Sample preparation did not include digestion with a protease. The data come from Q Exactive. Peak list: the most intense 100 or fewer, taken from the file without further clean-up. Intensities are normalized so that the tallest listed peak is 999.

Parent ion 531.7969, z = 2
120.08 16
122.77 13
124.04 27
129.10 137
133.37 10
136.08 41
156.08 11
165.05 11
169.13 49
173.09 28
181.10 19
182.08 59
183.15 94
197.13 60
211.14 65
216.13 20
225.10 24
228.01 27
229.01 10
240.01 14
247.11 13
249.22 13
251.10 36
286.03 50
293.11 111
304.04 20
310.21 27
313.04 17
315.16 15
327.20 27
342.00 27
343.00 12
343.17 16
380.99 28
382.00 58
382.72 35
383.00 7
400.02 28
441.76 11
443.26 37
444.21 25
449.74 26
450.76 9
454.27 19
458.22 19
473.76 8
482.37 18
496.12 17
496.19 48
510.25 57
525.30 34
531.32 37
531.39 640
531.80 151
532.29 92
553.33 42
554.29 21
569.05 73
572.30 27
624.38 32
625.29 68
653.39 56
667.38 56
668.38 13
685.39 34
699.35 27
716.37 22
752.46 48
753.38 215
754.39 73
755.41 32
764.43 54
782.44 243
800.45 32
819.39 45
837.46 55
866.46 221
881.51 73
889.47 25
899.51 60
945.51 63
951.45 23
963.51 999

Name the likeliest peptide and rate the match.
VPLKDAKEY (0.99)

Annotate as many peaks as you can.
136.08 → Imm-Y
169.13 → a2
182.08 → y1
197.13 → b2
211.14 → b4-NH3²⁺
293.11 → y2-H2O
310.21 → b3
315.16 → internal KDA
443.26 → internal KDAK
444.21 → internal DAKE
454.27 → internal PLKD
510.25 → y4
525.30 → internal PLKDA
531.80 → prec²⁺
553.33 → b5
624.38 → b6
625.29 → y5
653.39 → internal PLKDAK
752.46 → b7
753.38 → y6
866.46 → y7
881.51 → b8
945.51 → y8-H2O
963.51 → y8

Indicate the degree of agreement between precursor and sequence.
Theory gives m/z 531.7951; the error is then +3.3 ppm.

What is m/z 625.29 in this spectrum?
mz=625.29; ion=y5; description=the last 5 residues (DAKEY), charge 1+